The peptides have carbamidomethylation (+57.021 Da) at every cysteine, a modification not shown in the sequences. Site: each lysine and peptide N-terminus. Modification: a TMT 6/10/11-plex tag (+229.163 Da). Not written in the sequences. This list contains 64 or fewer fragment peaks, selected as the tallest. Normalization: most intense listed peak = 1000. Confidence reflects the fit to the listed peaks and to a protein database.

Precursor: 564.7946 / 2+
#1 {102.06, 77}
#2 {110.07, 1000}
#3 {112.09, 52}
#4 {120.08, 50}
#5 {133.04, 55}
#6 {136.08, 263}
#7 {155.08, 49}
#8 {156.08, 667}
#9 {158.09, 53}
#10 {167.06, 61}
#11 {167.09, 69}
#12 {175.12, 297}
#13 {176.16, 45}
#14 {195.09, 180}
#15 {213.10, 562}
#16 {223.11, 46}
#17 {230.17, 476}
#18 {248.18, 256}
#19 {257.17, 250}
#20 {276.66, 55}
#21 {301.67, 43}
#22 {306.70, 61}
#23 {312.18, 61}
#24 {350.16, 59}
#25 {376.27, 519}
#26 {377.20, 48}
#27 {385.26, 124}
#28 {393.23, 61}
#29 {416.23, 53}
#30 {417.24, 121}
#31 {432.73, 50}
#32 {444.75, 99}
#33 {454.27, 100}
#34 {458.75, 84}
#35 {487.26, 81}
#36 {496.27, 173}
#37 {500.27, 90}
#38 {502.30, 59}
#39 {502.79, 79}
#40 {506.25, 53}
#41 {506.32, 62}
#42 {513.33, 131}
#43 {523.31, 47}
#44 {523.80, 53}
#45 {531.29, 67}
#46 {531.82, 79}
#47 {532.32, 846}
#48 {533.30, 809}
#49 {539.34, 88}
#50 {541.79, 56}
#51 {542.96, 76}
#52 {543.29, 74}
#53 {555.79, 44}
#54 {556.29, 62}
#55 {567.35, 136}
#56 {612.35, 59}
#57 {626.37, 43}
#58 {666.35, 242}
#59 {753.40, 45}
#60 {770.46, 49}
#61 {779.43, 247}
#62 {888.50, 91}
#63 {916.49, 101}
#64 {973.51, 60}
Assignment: YLCLHGH
Estimated confidence: secure
Modified residues: only the fixed ones | Molecular formula: C48[13C]4H78N13[15N]O12S | Theoretical neutral mass: 1127.5749 Da | Error: -0.2 ppm | Matched intensity: 43% | Bond coverage: 6 of 6 | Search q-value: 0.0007 | Protein match: DUF3536 domain-containing protein (DQK91_14060, A0A6P1ZH06) | Residues: 4-10 | Species: Oceanidesulfovibrio marinus | Precursor neutral mass: 1127.575 Da | Specificity: one end was not made by the enzyme
Interpreted peaks: 110.07 (imm H), 133.04 (imm C(cam)), 136.08 (imm Y), 156.08 (y1), 195.09 (y2-H2O), 213.10 (y2), 230.17 (tag ion), 350.16 (y3), 393.23 (b1), 458.75 (b5 2+), 487.26 (b6 2+), 506.32 (b2), 555.79 (precursor-H2O 2+), 666.35 (b3), 779.43 (b4), 888.50 (a5), 916.49 (b5), 973.51 (b6)

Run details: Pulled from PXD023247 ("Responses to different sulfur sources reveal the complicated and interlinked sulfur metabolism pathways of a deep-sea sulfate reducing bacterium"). The analysed material came from Oceanidesulfovibrio marinus. The sample: run type: fraction series; strain: CS1; material: cells. Protease: trypsin. Recorded with HCD fragmentation (instrument: Q Exactive Plus).